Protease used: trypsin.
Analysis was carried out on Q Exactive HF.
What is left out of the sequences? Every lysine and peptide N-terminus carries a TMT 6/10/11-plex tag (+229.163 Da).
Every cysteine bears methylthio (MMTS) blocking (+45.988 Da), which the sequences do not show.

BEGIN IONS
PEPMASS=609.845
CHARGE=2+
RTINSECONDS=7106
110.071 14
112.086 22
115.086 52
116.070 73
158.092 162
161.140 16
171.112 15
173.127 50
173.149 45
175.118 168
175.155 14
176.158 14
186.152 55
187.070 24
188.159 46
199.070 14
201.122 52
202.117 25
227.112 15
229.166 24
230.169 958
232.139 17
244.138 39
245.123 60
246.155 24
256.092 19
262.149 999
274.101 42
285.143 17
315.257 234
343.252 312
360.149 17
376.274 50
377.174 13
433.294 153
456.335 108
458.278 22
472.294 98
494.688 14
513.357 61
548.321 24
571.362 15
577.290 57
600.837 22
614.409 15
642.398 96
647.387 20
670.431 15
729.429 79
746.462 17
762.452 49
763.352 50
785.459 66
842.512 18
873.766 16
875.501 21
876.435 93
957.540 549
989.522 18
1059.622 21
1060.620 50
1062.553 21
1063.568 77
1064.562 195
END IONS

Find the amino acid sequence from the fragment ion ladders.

The precursor ion (m/z 609.845, charge 2+) has a neutral mass of 1217.675 Da.

y ions read from the C-terminal end; the starting point is water plus a proton (19.018):
y1 175.118: +156.100 = R
y2 262.149: +87.031 = S
y3 377.174: +115.025 = D
y5 577.290: +200.116 = possibly L/I + S, or T + V
y? 763.352: +186.062 = possibly W, or A + D, or E + G
y? 876.435: +113.083 = L/I
From the end of the y ladder to the whole peptide (MH+): 342.25 = L/I with the terminal +229.16

b series from the N-terminal end, starting value H+ (1.007):
b1 343.252: +342.245 = L/I with the terminal +229.16
b2 456.335: +113.083 = L/I
b3 513.357: +57.022 = G
b4 642.398: +129.041 = E
b5 729.429: +87.031 = S
b6 842.512: +113.083 = L/I
b7 957.540: +115.028 = D
Mass difference, last b ion to MH+ minus H2O: 243.13 = possibly R + S

IIGESLDSR is the matched peptide, and its calculated mass is 1217.682 Da. The masses do not tell L from I, so that choice is not read from the ladders.

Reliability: 99%
Peaks accounted for: 112.086 imm R-NH3; 158.092 y1-NH3; 171.112 int. IG; 173.127 int. SL-CO; 175.118 y1; 187.070 int. GE; 201.122 int. SL; 230.169 tag ion; 244.138 y2-H2O; 245.123 y2-NH3; 256.092 int. GES-H2O; 262.149 y2; 274.101 int. GES; 315.257 a1; 343.252 b1; 360.149 y3-NH3; 377.174 y3; 456.335 b2; 513.357 b3; 577.290 y5; 600.837 p-H2O^2; 642.398 b4; 729.429 b5; 763.352 y7; 842.512 b6; 876.435 y8; 957.540 b7